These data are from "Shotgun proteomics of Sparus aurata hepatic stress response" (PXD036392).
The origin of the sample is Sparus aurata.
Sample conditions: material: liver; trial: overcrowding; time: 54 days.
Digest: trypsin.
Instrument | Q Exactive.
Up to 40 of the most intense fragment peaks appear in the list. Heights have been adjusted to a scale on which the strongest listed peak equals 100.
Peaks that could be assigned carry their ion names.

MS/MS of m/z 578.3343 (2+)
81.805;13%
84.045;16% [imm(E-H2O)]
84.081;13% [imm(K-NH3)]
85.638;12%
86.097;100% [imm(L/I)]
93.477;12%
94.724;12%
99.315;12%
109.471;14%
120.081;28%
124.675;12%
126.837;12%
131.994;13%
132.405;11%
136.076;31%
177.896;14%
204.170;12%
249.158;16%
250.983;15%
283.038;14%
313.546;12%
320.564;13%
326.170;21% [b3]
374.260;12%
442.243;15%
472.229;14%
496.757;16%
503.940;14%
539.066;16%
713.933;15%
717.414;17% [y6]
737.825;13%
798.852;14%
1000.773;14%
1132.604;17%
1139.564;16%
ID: DPIINITELK
Certainty: 0.60
Alternatives: another sequence or form (0.40)
Measured neutral mass: 1154.654 Da